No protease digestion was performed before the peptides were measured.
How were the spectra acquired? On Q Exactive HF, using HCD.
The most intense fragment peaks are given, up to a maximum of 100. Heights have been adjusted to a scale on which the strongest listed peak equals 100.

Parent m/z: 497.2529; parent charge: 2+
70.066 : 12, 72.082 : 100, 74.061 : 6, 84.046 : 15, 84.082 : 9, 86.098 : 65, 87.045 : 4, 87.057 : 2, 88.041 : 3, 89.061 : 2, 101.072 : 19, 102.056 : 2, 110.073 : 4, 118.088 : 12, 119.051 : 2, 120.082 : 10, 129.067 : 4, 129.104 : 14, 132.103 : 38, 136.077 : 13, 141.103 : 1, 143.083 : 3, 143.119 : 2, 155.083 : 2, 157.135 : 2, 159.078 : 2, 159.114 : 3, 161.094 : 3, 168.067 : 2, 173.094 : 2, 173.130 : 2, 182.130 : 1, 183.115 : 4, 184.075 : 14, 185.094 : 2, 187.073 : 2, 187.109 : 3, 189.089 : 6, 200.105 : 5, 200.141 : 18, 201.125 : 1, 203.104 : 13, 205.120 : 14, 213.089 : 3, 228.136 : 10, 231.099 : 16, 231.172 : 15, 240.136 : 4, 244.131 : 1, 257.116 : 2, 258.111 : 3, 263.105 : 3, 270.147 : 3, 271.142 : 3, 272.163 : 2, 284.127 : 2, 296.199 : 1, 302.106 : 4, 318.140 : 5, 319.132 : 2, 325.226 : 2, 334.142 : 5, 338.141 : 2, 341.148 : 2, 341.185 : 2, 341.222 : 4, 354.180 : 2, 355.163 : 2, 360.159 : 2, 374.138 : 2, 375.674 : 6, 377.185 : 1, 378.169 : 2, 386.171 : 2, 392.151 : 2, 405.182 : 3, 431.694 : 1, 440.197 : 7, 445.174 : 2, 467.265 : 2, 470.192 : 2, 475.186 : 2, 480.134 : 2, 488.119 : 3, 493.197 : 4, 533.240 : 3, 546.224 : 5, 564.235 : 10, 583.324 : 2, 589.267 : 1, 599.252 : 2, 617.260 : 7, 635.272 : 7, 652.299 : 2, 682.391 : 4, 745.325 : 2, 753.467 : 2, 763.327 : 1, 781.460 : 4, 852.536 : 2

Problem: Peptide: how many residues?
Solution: Number of residues: 9.

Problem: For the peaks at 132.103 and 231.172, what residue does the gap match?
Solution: The gap equals 99.069 and corresponds to valine (V), which has a residue mass of 99.068.

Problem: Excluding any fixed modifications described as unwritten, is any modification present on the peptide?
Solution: Modifications to report: none.

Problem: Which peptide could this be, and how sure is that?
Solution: TEFDAAQVL (prob. 99%)

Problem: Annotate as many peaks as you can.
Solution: 72.08 V immonium; 86.10 L/I immonium; 132.10 y1; 101.07 Q immonium; 200.14 internal-QV-CO; 231.10 b2; 231.17 y2; 84.05 E-H2O immonium; 203.10 a2; 228.14 internal-QV; 564.24 b5; 120.08 F immonium; 617.26 b6-H2O; 635.27 b6; 74.06 a1; 334.14 internal-FDA; 200.11 internal-AQ; 546.22 b5-H2O; 341.22 y3-H2O; 493.20 b4; 405.18 internal-FDAA; 88.04 D immonium; 258.11 internal-DAA; 263.11 internal-FD; 271.14 internal-AAQ; 213.09 b2-H2O; 143.08 internal-AA; 386.17 internal-DAAQ; 102.06 E immonium; 374.14 internal-EFD-H2O; 360.16 b3-H2O; 745.33 b7-H2O; 378.17 b3; 392.15 internal-EFD; 187.07 internal-DA; 475.19 b4-H2O; 159.08 internal-DA-CO; 763.33 b7

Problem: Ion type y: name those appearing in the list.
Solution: y1 and y2.

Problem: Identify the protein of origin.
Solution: Transforming growth factor-beta receptor-associated protein 1 (TGFBRAP1, Q8WUH2), residues 746 to 754.

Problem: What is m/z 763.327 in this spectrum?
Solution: The peak at m/z 763.327 is assigned to b7, which represents the first 7 residues (TEFDAAQ), charge 1+.

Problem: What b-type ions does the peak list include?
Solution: b2, b3, b4, b5, b6 and b7.